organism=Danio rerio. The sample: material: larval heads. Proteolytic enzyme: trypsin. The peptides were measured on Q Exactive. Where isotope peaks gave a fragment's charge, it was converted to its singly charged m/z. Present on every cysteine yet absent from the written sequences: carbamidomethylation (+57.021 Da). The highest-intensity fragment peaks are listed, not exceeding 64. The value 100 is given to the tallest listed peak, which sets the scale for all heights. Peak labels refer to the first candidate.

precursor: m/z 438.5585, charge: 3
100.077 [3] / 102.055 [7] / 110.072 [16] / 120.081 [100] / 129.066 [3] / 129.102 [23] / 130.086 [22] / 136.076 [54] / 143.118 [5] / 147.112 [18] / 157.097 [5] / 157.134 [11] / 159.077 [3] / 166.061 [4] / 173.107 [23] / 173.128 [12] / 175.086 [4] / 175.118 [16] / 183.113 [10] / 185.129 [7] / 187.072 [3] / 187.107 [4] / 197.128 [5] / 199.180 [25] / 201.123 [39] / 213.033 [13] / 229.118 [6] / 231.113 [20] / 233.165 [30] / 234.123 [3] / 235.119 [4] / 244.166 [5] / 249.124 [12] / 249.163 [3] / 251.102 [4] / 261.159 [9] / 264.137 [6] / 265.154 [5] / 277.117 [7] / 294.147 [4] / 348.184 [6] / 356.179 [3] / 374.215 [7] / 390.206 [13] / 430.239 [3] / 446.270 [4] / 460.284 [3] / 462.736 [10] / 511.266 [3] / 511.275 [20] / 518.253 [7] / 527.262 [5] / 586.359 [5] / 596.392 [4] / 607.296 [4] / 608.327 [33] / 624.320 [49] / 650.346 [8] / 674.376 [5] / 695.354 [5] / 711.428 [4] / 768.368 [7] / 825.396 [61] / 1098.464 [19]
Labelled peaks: 102.055: imm(E), 110.072: imm(H), 120.081: imm(F), 129.102: int VG-CO, 157.097: int VG, 175.118: y1, 201.123: int EV-CO, 229.118: int EV, 233.165: a2, 235.119: int PH, 249.124: int FE-CO, 261.159: b2, 264.137: y4++, 277.117: int FE, 356.179: y6++, 390.206: b3, 462.736: b9++, 518.253: y10-H2O++, 527.262: y4, 607.296: y5-NH3, 624.320: y5, 768.368: y7, 825.396: y8
Best hit: LFEVGGSPHNTR, probability 99%
PTMs: none
Calculated mass: 1312.6524 Da
Precursor error: +1.0 ppm
Explained intensity: 52%
Bond coverage: 9 of 11
Organism: Danio rerio
Residues whose order the peaks leave open: L1-F2, N10-T11